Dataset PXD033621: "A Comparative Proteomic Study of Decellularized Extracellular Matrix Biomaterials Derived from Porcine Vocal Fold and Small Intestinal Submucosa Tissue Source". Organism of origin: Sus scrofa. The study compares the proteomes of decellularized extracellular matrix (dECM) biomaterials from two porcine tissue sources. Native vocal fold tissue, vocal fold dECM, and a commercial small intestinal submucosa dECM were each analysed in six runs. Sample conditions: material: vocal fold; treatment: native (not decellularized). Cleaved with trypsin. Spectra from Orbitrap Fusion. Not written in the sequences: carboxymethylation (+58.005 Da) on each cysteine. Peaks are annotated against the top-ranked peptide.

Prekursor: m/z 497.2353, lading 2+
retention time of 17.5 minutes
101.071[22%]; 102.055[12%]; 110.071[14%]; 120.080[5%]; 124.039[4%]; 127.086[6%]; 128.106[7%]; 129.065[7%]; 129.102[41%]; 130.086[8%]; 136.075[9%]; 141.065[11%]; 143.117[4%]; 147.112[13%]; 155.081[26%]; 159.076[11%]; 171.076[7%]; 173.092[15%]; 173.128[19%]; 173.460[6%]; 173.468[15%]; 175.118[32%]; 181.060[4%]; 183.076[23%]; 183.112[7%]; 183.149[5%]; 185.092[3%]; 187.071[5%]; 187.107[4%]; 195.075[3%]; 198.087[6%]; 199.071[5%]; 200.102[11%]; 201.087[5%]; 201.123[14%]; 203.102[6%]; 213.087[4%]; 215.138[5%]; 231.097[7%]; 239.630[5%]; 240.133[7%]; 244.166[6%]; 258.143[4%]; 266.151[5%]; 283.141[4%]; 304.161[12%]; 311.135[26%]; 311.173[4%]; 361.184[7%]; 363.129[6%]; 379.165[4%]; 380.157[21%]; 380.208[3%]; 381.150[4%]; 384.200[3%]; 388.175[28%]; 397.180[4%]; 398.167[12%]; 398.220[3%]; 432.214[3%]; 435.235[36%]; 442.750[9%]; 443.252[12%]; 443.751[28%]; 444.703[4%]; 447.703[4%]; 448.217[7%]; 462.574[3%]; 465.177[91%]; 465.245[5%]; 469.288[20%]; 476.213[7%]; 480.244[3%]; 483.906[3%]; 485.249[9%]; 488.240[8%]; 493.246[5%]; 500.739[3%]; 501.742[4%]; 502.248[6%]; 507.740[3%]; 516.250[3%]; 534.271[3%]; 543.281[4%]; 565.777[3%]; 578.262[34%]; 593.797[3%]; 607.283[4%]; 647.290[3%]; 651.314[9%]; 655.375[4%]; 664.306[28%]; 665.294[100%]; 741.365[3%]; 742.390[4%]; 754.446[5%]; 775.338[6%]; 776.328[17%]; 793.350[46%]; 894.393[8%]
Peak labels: 175.12 [y1] | 435.24 [y3] | 607.28 [y5] | 664.31 [y6] | 793.35 [y7] | 397.18 [y7++] | 894.39 [y8] | 447.70 [y8++] | 201.12 [b2] | 775.34 [y7-H2O] | 776.33 [y7-NH3] | 388.18 [y7-H2O++] | 183.11 [b2-H2O] | 173.13 [a2] | 102.06 [Imm-E] | 136.08 [Imm-Y]
Possible identities:
#1 VTEGGDPYR | 99%
Calculated monoisotopic mass: 992.4563 Da
Intensity explained: 24%
Order not fixed by the main ion series: G5-D6, P7-Y8